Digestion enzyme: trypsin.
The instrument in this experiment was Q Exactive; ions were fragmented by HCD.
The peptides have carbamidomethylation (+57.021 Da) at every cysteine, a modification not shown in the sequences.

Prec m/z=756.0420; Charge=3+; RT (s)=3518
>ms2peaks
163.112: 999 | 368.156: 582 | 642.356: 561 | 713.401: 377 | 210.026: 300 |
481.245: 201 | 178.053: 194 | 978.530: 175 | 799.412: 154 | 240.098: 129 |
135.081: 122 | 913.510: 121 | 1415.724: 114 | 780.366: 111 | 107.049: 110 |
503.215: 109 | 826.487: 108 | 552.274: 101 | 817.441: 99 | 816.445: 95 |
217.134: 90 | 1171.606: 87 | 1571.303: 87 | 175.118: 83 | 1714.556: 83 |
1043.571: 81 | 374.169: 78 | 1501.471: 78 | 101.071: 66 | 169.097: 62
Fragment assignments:
ion	m/z
y1 +R	175.118
y5	642.356
y6 +A	713.401
y7 +L	826.487
y8 +S	913.510
y10 +EE	1171.606
y12 +PF	1415.724
b2 +(pyro)-QQ	240.098
b3 +Q	368.156
b4 +L	481.245
b5 +A	552.274
b8 +GNG	780.366
internal AP	169.097
internal PFE	374.169
internal PFEE	503.215
imm Q	101.071
Rank 1: (pyro)-QQQLAGNGAPFEESLAPLQER
Match confidence: 0.99
Theoretical neutral mass: 2265.1026 Da; Bond coverage: 12 of 20; Species: Homo sapiens